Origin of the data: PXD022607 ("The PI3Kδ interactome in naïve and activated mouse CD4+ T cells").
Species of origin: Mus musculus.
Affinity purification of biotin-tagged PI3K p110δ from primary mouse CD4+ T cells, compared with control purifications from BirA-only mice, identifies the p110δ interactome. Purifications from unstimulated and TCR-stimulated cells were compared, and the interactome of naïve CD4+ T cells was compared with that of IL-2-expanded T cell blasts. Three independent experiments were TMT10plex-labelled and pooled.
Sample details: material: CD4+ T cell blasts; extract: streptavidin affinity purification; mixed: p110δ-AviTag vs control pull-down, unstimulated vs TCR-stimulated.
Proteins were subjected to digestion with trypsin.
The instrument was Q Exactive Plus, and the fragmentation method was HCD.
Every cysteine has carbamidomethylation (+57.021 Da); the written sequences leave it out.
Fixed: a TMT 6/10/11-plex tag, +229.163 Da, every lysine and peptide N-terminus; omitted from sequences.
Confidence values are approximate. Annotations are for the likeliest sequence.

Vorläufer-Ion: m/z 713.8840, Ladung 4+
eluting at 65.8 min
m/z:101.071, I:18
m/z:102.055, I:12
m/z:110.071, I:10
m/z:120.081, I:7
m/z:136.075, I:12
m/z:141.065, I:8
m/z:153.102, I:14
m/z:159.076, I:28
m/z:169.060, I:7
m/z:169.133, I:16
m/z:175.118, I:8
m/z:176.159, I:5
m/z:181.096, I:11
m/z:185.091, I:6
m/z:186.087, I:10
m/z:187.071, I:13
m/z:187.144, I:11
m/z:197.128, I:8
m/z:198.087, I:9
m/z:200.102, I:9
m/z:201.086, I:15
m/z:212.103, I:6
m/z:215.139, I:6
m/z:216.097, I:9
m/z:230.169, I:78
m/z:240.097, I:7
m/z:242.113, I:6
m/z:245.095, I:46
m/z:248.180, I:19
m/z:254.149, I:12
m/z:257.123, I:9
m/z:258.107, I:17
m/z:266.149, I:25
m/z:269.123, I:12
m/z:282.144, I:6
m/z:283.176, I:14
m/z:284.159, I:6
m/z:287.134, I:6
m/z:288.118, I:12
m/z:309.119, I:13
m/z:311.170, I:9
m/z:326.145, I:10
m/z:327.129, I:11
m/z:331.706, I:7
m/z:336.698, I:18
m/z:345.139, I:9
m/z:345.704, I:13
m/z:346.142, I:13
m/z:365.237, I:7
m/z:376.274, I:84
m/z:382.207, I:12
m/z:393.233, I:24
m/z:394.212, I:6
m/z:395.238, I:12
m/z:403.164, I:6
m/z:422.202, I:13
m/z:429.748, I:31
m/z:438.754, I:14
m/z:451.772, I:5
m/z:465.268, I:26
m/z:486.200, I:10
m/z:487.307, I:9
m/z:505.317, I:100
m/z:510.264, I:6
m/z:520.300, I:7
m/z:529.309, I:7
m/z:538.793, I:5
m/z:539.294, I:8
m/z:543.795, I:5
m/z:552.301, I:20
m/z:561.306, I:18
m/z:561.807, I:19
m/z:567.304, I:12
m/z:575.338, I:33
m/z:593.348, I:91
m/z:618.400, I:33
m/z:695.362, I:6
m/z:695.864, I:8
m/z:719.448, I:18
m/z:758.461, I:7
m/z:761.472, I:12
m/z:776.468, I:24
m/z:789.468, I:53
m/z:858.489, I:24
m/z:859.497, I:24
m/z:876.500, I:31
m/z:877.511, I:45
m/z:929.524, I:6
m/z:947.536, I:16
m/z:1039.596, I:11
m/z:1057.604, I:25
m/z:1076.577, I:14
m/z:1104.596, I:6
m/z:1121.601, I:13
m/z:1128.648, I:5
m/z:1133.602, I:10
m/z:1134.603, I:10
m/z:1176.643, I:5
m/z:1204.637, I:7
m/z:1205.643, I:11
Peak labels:
y2 505.317
b3 593.348
y1 376.274
intact tag 230.169
b5 789.468
int PM(+15.99) 245.095
y6 877.511
b3-H2O 575.338
y3 618.400
b6 876.500
int SA 159.076
y8-CH4SO 1057.604
int SPV-H2O 266.149
b6-H2O isotope 859.497
b6-H2O 858.489
b1 393.233
y5 776.468
y8-H2O^2 552.301
y8^2 isotope 561.807
immonium Q 101.071
y8^2 561.306
y4 719.448
int AEG 258.107
b7 947.536
int PV-CO 169.133
int AE 201.086
b8 1076.577
int PM(+15.99)T 346.142
y8 1121.601
int EG 187.071
a5 761.472
int SAE 288.118
immonium Y 136.075
immonium E 102.055
int TI-CO 187.144
b9 isotope 1134.603
int QG 186.087
b9 1133.602
int SAEG 345.139
int GAQ 257.123
y2-H2O 487.307
int GGT 216.097
int AQ 200.102
int GGT-H2O 198.087
int PV 197.128
int SA-H2O 141.065
y8-CH4SO^2 529.309
y5-H2O 758.461
b10 1204.637
int EG-H2O 169.060
a1 365.237
int AEG-H2O 240.097
int TI 215.139
int SP 185.091
b7-H2O 929.524
int SPV 284.159
int PM(+15.99)TG 403.164
a10 1176.643
y9-CH4SO 1128.648
Assignment: YLSPVSAEGAQGGTIAPM(+15.99)TGTIEK, 99%
Modifications: oxidation on M18
Explained intensity: 74%
Cleavages seen: 15 of 23
Protein match: Methylcrotonoyl-CoA carboxylase subunit alpha, mitochondrial (Mccc1, Q99MR8)
Organism: Mus musculus
Order taken from the database: L2-S3, P4-V5, Q11-A16, P17-M18